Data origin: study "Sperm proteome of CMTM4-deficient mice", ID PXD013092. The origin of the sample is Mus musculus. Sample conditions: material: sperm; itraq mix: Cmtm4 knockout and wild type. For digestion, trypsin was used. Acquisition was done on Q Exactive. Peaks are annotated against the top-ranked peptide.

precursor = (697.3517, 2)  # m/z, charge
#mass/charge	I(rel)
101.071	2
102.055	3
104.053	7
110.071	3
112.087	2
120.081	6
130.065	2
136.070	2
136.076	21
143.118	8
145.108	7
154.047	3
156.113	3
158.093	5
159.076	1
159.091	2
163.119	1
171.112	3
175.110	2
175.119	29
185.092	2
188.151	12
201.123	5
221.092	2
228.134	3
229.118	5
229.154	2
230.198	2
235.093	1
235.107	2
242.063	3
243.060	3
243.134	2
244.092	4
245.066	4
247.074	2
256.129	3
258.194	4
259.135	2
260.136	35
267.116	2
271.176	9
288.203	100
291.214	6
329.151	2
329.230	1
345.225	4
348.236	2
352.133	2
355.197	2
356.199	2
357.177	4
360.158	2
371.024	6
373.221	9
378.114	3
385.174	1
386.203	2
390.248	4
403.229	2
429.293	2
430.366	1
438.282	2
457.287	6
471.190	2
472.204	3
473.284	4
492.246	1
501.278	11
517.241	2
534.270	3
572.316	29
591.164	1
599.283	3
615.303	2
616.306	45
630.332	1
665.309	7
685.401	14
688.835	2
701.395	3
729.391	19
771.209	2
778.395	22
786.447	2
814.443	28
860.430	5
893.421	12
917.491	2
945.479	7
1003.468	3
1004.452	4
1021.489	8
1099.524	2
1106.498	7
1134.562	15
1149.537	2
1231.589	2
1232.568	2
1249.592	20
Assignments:
288.203  y2
616.306  b4
260.136  b1
175.119  y1
778.395  y6
729.391  b5
1134.562  y9
893.421  y7
501.278  b3
271.176  y2-NH3
373.221  b2
1021.489  y8
1106.498  b8
104.053  imm. M
145.108  whole tag
665.309  y5
158.093  y1-NH3
860.430  b6
201.123  internal-DL-CO
229.118  internal-DL
357.177  internal-LQD
345.225  a2
473.284  a3
244.092  internal-QD
1004.452  y8-NH3
701.395  a5
534.270  y4
378.114  internal-MMD
599.283  b4-NH3
1003.468  y8-H2O
688.835  precursor-NH3^2+
360.158  internal-DLM
403.229  y3
386.203  y3-NH3
517.241  y4-NH3
101.071  imm. Q
112.087  imm. R-NH3
247.074  internal-MD
ID: (+144.10)-DLQDLMMDLR (high, 99%)
Chemical formula: C55[13C]3H100N15[15N]O19S2
Calculated mass: 1392.6863 Da
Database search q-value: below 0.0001
Source protein: Mitochondrial potassium channel (Ccdc51, Q3URS9)
Residues: 258-267
Precursor neutral mass: 1392.689 Da